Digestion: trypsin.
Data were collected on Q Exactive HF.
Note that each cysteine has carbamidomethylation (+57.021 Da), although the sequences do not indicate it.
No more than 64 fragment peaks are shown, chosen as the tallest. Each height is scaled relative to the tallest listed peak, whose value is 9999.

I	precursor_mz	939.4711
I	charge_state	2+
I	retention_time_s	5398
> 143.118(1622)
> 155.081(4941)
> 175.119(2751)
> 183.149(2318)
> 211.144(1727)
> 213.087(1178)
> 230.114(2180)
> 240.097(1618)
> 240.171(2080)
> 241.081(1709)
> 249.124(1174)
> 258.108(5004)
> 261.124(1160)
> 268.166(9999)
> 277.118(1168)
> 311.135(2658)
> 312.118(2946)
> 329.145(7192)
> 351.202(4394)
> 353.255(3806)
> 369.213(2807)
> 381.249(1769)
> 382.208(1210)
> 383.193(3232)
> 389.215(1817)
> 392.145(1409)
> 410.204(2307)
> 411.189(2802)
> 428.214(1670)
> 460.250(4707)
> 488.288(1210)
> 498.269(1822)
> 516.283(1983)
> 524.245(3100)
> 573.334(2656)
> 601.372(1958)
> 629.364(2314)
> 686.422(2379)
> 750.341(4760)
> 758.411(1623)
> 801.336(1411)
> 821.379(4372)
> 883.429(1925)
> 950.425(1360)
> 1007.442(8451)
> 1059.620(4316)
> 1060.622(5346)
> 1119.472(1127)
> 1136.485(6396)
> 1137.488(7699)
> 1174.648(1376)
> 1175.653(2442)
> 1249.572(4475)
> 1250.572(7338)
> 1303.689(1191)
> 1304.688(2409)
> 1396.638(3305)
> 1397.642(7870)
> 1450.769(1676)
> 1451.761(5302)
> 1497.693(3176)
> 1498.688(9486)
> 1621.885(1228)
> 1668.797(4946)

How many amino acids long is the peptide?
17 residues in total.

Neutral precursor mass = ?
1876.928 Da, where the mass equals 2 times (m/z − 1.00728).

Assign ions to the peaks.
y1: 175.12
a2: 183.15
b2: 211.14
a3: 240.17
b3: 268.17
a4: 353.26
int(PGLT): 369.21
b4: 381.25
int(PGLTF): 516.28
y4: 524.25
a6: 601.37
b6: 629.36
y6: 750.34
y7: 821.38
y8: 950.43
y9: 1007.44
y10: 1136.49
y10 iso1: 1137.49
y11: 1249.57
y12: 1396.64
y13: 1497.69

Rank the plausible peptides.
- IPGLTFLEGEAPEGYER (0.99)
Looks chimeric with: QEAVFEDPYILIANQK (2+, m/z 939.49): b2 258.11, b3 329.15, y3 389.22, b4 428.21, y4 460.25, y5 573.33, y6 686.42, y9 1059.62, y10 1174.65, y11 1303.69